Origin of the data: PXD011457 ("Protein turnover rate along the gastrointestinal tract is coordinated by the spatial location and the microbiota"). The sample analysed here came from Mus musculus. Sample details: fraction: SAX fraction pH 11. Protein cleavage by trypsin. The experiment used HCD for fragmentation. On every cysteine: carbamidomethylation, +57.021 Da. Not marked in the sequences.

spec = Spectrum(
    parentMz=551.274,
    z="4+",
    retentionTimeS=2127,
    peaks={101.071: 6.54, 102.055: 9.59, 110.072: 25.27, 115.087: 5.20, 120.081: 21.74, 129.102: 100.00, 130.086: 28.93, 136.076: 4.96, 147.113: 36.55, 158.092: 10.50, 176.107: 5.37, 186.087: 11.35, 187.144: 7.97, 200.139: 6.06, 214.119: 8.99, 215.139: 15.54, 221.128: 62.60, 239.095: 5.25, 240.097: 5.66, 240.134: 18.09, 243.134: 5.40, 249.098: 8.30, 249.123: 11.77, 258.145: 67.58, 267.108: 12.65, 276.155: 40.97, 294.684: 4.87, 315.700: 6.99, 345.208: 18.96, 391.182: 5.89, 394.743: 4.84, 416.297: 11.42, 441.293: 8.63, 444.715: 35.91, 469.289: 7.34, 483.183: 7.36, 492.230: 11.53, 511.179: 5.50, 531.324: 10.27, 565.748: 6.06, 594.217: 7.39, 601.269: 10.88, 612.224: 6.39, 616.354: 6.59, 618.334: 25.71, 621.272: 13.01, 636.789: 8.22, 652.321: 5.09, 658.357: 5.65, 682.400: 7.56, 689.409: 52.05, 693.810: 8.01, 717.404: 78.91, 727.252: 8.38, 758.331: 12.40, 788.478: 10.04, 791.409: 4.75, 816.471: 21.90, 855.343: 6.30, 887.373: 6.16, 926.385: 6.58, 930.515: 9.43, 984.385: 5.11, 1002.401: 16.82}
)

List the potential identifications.
TFVRGGVVNAAKDEHETDEK (high, 99%)

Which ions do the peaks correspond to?
102.055 -> imm E, 110.072 -> imm H, 120.081 -> imm F, 129.102 -> y1-18, 130.086 -> y1-17, 147.113 -> y1, 158.092 -> int NA-28, 186.087 -> int NA, 200.139 -> int AK, 214.119 -> int VN, 221.128 -> a2, 249.098 -> int EH-18, 249.123 -> b2, 258.145 -> y2-18, 267.108 -> int EH, 276.155 -> y2, 391.182 -> y3, 483.183 -> int HETD, 492.230 -> y4, 511.179 -> int DEHE, 565.748 -> y9^2+, 601.269 -> y10^2+, 618.334 -> b6, 621.272 -> y5, 636.789 -> y11^2+, 658.357 -> b13^2+, 689.409 -> a7, 693.810 -> y12^2+, 717.404 -> b7, 758.331 -> y6, 788.478 -> a8, 791.409 -> b15^2+, 816.471 -> b8, 887.373 -> y7, 930.515 -> b9, 984.385 -> y8-18, 1002.401 -> y8